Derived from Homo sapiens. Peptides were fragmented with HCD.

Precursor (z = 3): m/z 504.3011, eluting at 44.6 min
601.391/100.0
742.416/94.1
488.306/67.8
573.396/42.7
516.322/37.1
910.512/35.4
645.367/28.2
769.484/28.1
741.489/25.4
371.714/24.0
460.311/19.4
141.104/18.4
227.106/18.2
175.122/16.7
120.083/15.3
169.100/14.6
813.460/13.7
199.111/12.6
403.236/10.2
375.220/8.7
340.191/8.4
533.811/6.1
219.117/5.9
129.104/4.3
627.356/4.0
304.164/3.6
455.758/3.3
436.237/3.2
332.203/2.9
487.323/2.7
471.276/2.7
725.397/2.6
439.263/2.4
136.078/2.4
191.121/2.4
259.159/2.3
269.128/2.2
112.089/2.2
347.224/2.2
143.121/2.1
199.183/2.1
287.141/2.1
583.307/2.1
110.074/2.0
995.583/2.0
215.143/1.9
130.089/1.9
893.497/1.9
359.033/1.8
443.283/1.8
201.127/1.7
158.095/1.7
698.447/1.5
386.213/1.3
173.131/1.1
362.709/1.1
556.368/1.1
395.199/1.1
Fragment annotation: [(112.09, "Imm-R-NH3"), (120.08, "Imm-F"), (141.10, "internal PA-CO"), (158.10, "y1-NH3"), (169.10, "internal PA"), (175.12, "y1"), (191.12, "internal FA-CO"), (199.11, "internal PE-CO"), (219.12, "internal FA"), (227.11, "internal PE"), (287.14, "y2-NH3"), (304.16, "y2"), (332.20, "internal FAL"), (340.19, "internal PEL"), (347.22, "a3"), (362.71, "y6-H2O^2"), (371.71, "y6^2"), (375.22, "b3"), (386.21, "y3-NH3"), (395.20, "internal PAPE"), (403.24, "y3"), (439.26, "internal PELV"), (455.76, "y8^2"), (460.31, "a4"), (471.28, "b4-NH3"), (488.31, "b4"), (516.32, "y4"), (573.40, "a5"), (601.39, "b5"), (627.36, "y5-H2O"), (645.37, "y5"), (698.45, "b6"), (725.40, "y6-NH3"), (741.49, "a7"), (742.42, "y6"), (769.48, "b7"), (813.46, "y7"), (910.51, "y8"), (995.58, "b9")]
Call: RFALIPAPELVER [confident, 99%]
Mods: none
Molecular formula: C70H115N19O18
Calculated monoisotopic mass: 1509.8667 Da
Precursor error: +9.7 ppm
Cleavages seen: 10 of 12
Source protein: Kelch-like protein 14 (KLHL14, Q9P2G3)
Protein positions: 265-277
Protein's organism: Homo sapiens